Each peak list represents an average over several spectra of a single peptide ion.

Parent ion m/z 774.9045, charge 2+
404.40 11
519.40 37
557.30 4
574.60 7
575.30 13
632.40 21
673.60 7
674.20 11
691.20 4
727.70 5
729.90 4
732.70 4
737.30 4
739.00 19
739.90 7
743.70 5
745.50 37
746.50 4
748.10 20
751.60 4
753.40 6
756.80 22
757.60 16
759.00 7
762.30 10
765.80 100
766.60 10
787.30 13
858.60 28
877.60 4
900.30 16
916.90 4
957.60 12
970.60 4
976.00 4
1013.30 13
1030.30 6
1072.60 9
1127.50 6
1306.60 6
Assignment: QNSFDVILIDTAGR
Assignment confidence: confident, 99%
Elemental formula: C67H109N19O23; Monoisotopic mass: 1547.7944 Da; Matched intensity: 59%; Bonds covered: 8 of 13; Protein: Signal recognition particle receptor subunit alpha homolog (srp101, O43032); Residues: 428-441
Fragment ions:
* 404.40 = y4
* 519.40 = y5
* 575.30 = b5-NH3
* 632.40 = y6
* 674.20 = b6-NH3
* 691.20 = b6
* 745.50 = y7
* 746.50 = y7 isotope
* 765.80 = precursor-H2O^2
* 787.30 = b7-NH3
* 858.60 = y8
* 957.60 = y9
* 1072.60 = y10
* 1127.50 = b10-H2O
* 1306.60 = y12

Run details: The material is from Schizosaccharomyces pombe. Fragmentation used: CID. Fragment tolerance: 0.5 m/z.